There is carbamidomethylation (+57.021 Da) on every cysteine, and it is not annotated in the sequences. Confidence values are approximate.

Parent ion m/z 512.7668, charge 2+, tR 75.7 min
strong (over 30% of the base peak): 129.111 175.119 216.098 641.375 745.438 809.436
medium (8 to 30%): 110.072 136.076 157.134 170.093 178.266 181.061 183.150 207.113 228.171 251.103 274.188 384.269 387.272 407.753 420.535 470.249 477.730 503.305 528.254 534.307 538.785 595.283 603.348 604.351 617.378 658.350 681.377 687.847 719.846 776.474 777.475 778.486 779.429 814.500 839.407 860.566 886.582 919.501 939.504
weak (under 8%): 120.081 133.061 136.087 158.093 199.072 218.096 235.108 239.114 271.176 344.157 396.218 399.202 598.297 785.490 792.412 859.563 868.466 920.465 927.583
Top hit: SQQFM(+15.99)LVR
Probability correct: 99%
Alternative assignments: nothing close
Modified residues: oxidation on M5
Calculated monoisotopic mass: 1023.5172 Da
Precursor mass error: +1.8 ppm
Matched intensity: 31%
Backbone bonds with an ion: 6 of 7
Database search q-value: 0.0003
Protein: Amino acid ABC transporter, substrate-binding protein (RHE_CH03963, Q2K378)
Order not shown by the fragments: S1-Q2
Fragment annotation:
m/z 175.119: y1
m/z 274.188: y2
m/z 387.272: y3
m/z 534.307: y4
m/z 681.377: y5
m/z 809.436: y6
m/z 216.098: b2
m/z 344.157: b3
m/z 158.093: y1-NH3
m/z 617.378: y5-CH4SO
m/z 745.438: y6-CH4SO
m/z 792.412: y6-NH3
m/z 920.465: y7-NH3
m/z 199.072: b2-NH3
m/z 120.081: immonium F

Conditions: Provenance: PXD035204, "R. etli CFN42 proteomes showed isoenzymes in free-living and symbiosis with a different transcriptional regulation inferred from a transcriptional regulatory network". The sample was obtained from Rhizobium etli CFN 42. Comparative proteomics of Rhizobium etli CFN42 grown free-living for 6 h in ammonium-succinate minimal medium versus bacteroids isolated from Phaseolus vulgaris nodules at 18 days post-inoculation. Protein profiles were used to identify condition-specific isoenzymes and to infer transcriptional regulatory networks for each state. Experimental condition: strain: CFN42; material: free-living cells; setting: free-living culture; time: 6 h growth; medium: minimal medium with ammonium chloride and succinate. The proteins underwent trypsin digestion. MS2 spectra: HCD, acquired on LTQ.